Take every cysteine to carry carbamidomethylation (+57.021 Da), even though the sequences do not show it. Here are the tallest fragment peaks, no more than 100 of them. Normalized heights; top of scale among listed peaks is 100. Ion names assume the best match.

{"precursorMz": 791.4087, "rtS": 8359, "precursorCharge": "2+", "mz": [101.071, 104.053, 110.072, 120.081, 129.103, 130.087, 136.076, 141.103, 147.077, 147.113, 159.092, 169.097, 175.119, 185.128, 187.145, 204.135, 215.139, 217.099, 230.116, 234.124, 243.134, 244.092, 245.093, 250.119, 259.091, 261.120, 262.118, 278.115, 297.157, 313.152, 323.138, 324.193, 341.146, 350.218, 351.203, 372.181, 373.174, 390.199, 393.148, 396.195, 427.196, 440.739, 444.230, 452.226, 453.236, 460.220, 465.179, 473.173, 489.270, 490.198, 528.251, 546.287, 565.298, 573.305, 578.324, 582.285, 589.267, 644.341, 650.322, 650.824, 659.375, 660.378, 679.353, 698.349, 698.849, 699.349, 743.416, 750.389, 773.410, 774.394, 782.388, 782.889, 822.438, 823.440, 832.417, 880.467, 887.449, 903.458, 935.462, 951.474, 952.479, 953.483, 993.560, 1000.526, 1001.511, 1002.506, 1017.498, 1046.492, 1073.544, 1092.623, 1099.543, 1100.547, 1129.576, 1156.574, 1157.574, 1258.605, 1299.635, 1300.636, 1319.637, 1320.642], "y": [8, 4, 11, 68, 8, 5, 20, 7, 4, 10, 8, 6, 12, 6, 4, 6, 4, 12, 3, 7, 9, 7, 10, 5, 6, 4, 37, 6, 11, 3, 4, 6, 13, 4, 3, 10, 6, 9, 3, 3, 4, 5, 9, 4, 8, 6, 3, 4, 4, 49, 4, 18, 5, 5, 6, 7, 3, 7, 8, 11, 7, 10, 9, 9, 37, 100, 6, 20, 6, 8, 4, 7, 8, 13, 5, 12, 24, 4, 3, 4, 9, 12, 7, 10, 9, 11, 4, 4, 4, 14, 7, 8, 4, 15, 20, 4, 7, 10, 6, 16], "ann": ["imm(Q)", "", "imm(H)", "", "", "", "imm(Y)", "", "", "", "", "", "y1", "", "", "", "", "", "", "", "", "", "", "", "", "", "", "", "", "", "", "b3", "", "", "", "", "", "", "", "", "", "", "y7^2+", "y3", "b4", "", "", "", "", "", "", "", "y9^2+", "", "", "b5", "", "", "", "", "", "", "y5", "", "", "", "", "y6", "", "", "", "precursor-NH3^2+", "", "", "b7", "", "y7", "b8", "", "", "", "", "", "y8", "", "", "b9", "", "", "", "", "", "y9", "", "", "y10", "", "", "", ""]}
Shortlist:
- [Gln->pyro-Glu]-QVLEEIHANLYNR: 90%
Calculated mass: 1580.7947 Da | Error: +5.1 ppm | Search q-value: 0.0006 | Precursor neutral mass: 1580.803 Da | Residues the ladder does not order: Q1-L3, Y11-N12
Probable second peptide in the scan: FNYGFEYLGVQDK, 2+, precursor 790.37. Ions: y1 147.113, b2 262.118, y3 390.199, y4 489.270, y5 546.287, y6 659.375, y7 822.438, y8 951.474

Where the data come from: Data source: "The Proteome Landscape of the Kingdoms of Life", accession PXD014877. Recorded for this sample: organism: Gallus gallus; fraction: high-pH fraction 7. The protease here was trypsin. Note that the data were acquired on Q Exactive with HCD fragmentation.